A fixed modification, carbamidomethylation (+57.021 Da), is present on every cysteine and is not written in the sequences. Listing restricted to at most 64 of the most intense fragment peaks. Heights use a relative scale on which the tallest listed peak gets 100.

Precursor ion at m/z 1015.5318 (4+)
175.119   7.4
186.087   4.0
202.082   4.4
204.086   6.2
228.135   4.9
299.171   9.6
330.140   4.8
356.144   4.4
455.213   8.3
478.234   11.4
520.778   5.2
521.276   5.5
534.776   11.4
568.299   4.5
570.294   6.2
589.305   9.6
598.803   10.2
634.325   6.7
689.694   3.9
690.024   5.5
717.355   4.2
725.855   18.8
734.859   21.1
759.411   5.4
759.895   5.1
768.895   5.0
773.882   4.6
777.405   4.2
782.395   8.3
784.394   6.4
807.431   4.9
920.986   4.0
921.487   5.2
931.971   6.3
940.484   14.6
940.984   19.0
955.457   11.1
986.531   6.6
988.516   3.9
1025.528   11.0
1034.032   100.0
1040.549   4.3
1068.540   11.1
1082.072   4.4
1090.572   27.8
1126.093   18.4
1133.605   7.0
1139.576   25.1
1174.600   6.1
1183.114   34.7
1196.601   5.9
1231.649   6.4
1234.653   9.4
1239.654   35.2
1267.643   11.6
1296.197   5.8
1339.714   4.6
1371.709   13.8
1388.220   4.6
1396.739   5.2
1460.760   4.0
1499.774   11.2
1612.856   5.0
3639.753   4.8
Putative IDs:
  TNDRPSIGNLAGANSLLNALPEEVIQHTFNLK(+42.01)SQQAR (highly likely, 90%)
Modified residues: acetylation on K32
Formula: C174H284N54O58
Calculated monoisotopic mass: 4058.0934 Da
Intensity explained: 92%
Source protein: Glycinin G2 (GY2, P04405)
Location: 426-462
Species: Glycine max
Measured neutral mass: 4058.098 Da
Stretches of unproven order: T1-I7, G8-N9, P21-E22, N30-L31, S33-A36
What each peak is: 175.12 -> y1; 589.31 -> y5; 759.41 -> y6; 986.53 -> y8; 1133.61 -> y9; 1234.65 -> y10; 1371.71 -> y11; 1499.77 -> y12; 1612.86 -> y13; 920.99 -> y15++; 1034.03 -> y17++; 689.69 -> y17+++; 1090.57 -> y18++; 1126.09 -> y19++; 1183.11 -> y20++; 1239.65 -> y21++; 1296.20 -> y22++; 1339.71 -> y23++; 1396.74 -> y24++; 1460.76 -> y26++; 784.39 -> b7; 955.46 -> b9; 478.23 -> b9++; 1068.54 -> b10; 534.78 -> b10++; 1139.58 -> b11; 570.29 -> b11++; 1196.60 -> b12; 598.80 -> b12++; 1267.64 -> b13; 634.33 -> b13++; 734.86 -> b15++; 940.48 -> b19++; 1174.60 -> b23++; 1025.53 -> y17-NH3++; 1082.07 -> y18-NH3++; 1388.22 -> y24-NH3++; 725.86 -> b15-H2O++; 782.40 -> b16-H2O++; 931.97 -> b19-NH3++; 988.52 -> b20-NH3++; 1040.55 -> a10; 186.09 -> int AN; 202.08 -> int NS; 228.14 -> int NL; 299.17 -> int NLA; 330.14 -> int GANS; 356.14 -> int PEE; 455.21 -> int PEEV; 568.30 -> int PEEVI; 690.02 -> y17+++ isotope; 921.49 -> y15++ isotope; 940.98 -> b19++ isotope

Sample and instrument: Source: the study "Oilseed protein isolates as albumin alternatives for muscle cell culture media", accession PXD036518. Alkaline extraction (pH 12.5), acid precipitation (pH 4.5), resolubilization at pH 7.2, 3 kDa ultrafiltration; DTT/IAA, S-trap trypsin digestion; nanoLC C18 100-min gradient, Orbitrap Exploris 480 DDA. Conditions of this sample: organism: Glycine max; material: soybean protein isolate; extract: alkaline extraction, acid precipitation, soluble at pH 7.2, ultrafiltration 3 kDa. Digestion: trypsin. Setup: Orbitrap Exploris 480, HCD.